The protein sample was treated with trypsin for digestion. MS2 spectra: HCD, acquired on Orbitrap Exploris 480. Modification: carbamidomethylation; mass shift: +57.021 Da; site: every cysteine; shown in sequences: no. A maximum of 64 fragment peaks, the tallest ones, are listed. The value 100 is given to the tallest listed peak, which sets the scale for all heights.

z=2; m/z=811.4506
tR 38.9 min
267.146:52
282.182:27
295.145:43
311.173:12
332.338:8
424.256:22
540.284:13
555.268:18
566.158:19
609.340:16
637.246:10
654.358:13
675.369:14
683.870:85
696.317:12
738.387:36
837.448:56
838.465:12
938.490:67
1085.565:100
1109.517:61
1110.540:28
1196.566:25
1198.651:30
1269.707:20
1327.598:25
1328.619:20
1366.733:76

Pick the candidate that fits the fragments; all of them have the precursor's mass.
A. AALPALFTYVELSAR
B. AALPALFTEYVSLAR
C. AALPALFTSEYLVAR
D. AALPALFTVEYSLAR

Candidate D.

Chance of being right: 99%
Annotated peaks: 609.34: y5, 738.39: y6, 837.45: y7, 938.49: y8, 1085.57: y9, 1198.65: y10, 1269.71: y11, 1366.73: y12, 683.87: y12++, 424.26: b5, 675.37: y12-NH3++, 282.18: int. ALP